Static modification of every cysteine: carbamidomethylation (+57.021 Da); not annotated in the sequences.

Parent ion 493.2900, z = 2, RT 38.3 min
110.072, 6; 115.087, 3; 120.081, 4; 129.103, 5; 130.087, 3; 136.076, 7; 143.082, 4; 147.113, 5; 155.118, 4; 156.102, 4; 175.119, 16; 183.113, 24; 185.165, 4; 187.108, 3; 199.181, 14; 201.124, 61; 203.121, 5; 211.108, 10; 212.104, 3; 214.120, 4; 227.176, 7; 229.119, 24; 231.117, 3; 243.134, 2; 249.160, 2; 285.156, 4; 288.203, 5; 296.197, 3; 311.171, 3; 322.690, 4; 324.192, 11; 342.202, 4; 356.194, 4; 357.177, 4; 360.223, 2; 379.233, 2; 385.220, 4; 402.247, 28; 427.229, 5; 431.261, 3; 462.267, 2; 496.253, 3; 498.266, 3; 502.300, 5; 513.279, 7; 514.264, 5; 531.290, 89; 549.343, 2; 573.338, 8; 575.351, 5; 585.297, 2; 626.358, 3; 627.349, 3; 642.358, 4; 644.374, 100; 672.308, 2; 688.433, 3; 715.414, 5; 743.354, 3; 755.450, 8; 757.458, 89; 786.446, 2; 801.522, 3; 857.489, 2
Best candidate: EVILENIR (moderate, 75%) or EVLLENLR (very low, 15%)
Mass alone cannot separate the I and L versions.
Precursor neutral mass: 984.565 Da
Ion assignments, assuming the first: y1 at 175.119; y2 at 288.203; y3 at 402.247; y4 at 531.290; y5 at 644.374; y5++ at 322.690; y6 at 757.458; y6++ at 379.233; b2 at 229.119; b3 at 342.202; y3-NH3 at 385.220; y4-H2O at 513.279; y4-NH3 at 514.264; y5-H2O at 626.358; y5-NH3 at 627.349; b2-H2O at 211.108; b3-H2O at 324.192; a2 at 201.124; internal-IL-CO at 199.181; internal-IL at 227.176; internal-LE at 243.134; internal-LEN at 357.177

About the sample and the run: The sample under study is from Homo sapiens. Digestion enzyme: trypsin. Fragmentation type: HCD.